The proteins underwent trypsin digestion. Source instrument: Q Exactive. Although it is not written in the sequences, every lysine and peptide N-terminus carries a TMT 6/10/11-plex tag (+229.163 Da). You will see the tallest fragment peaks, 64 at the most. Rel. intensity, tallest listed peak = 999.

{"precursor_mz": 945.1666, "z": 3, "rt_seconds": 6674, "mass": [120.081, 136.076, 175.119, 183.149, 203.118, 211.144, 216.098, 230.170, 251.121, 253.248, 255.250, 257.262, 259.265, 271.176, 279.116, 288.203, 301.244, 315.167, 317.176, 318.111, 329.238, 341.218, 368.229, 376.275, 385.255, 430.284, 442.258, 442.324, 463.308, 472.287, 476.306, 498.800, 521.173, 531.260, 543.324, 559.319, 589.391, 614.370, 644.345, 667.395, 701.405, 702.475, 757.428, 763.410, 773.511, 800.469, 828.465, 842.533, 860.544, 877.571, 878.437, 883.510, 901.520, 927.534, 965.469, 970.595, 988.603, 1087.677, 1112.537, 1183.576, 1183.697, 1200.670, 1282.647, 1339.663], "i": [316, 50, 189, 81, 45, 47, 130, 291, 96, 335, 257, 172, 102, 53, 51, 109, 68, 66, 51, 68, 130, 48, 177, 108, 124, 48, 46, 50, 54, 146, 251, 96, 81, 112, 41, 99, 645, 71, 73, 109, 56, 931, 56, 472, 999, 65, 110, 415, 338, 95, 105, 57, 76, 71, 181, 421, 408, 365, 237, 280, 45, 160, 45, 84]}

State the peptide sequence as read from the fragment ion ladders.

At charge 3+, a precursor m/z of 945.1666 gives a neutral mass of 2832.478 Da.

Starting from water plus a proton (19.018), the y series reads from the C-terminus:
y1 175.119: +156.101 = R
y2 288.203: +113.084 = L/I
y3 385.255: +97.052 = P
y4 472.287: +87.032 = S
y5 559.319: +87.032 = S
y7 763.410: +204.091 = a gap that could be F + G
y8 878.437: +115.027 = D
y9 965.469: +87.032 = S
y10 1112.537: +147.068 = F
y11 1183.576: +71.039 = A
y12 1282.647: +99.071 = V
y13 1339.663: +57.016 = G
From the final y ion to the full peptide (MH+): 1493.82 = a gap that this step does not resolve

Reading the b ions from the N-terminus, with a proton (1.007) as the start:
b1 329.238: +328.231 = V with the terminal +229.16
b2 476.306: +147.068 = F
b3 589.391: +113.085 = L/I
b4 702.475: +113.084 = L/I
b5 773.511: +71.036 = A
b6 860.544: +87.033 = S
b7 988.603: +128.059 = Q
b8 1087.677: +99.074 = V

Given the precursor mass, the b ion at 1087.677 and the y ion at 1339.663 break bonds that are 407.15 apart: a gap that this step does not resolve

Result: VFLLASQV<407.15>GVAFSD<204.091>SSPLR, incomplete where a mass is shown. Any L could be I.

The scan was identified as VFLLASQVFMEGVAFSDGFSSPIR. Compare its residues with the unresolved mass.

407.15: FME, 407.151 by calculation
204.091: GF, 204.090 by calculation
Calculated mass 2832.472 Da; observed 2832.478 Da.

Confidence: 0.99
Interpreted peaks: y1+ = 175.119, y2+ = 288.203, y3+ = 385.255, y4+ = 472.287, y5+ = 559.319, y7+ = 763.410, y8+ = 878.437, y9+ = 965.469, y10+ = 1112.537, y11+ = 1183.576, y12+ = 1282.647, y13+ = 1339.663, b1+ = 329.238, b2+ = 476.306, b3+ = 589.391, b4+ = 702.475, b5+ = 773.511, b6+ = 860.544, b7+ = 988.603, b8+ = 1087.677, y2-NH3+ = 271.176, y3-NH3+ = 368.229, b6-H2O+ = 842.533, b7-H2O+ = 970.595, a1+ = 301.244, int PI-CO = 183.149, int PI = 211.144, int SQ = 216.098, int FM-CO = 251.121, int FM = 279.116, int SQV = 315.167, int MEG = 318.111, Imm-F = 120.081, cleaved tag = 230.170